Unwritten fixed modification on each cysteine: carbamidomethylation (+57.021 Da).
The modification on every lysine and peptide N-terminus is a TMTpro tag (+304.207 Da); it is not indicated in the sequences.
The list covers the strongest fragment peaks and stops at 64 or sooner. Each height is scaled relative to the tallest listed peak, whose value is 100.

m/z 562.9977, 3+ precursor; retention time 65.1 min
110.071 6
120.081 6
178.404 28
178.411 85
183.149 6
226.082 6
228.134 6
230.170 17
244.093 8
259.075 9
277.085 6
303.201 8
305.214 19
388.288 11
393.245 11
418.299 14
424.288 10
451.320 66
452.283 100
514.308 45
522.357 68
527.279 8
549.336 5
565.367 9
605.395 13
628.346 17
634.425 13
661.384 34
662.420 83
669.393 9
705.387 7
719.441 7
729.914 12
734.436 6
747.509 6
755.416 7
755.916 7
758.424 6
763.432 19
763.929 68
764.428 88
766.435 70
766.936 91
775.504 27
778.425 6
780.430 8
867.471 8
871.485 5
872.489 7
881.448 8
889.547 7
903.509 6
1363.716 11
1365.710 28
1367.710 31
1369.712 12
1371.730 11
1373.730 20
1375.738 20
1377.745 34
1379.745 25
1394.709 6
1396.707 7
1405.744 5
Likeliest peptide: FPLLNEM[+15.9949]AK
Estimated probability: 99%
Lower-ranked matches: none
Mods: oxidation on M7
Chemical formula: C65[13C]14H129N13[15N]4O20S
Precursor error: +2.4 ppm
Share of listed intensity explained: 32%
Bond coverage: 8 of 8
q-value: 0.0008
From protein: mRNA cap guanine-N(7) methyltransferase (RNMT, O43148)
Precursor neutral mass: 1685.971 Da
Cleavage: one end was not made by the enzyme
Stretches of unproven order: none
Identified fragments: 120.081 -> imm. F, 305.214 -> whole tag, 424.288 -> a(1), 451.320 -> y(1), 452.283 -> b(1), 522.357 -> y(2), 549.336 -> b(2), 605.395 -> y(3)-CH4SO, 634.425 -> a(3), 662.420 -> b(3), 669.393 -> y(3), 734.436 -> y(4)-CH4SO, 747.509 -> a(4), 775.504 -> b(4), 780.430 -> y(4)-H2O, 889.547 -> b(5)

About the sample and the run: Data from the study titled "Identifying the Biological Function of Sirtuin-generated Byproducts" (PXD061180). The material is from Homo sapiens. Sample details: strain: HCT116; material: cell lysate; extract: soluble fraction after 48-58 °C heat gradient; multiplexed treatments: water control, O-acetyl-ADP-ribose, ADP-ribose, nicotinamide, NAD, AMP (1 mM each). Digestion of the proteins employed trypsin. Recorded with HCD fragmentation (instrument: Orbitrap Fusion Lumos).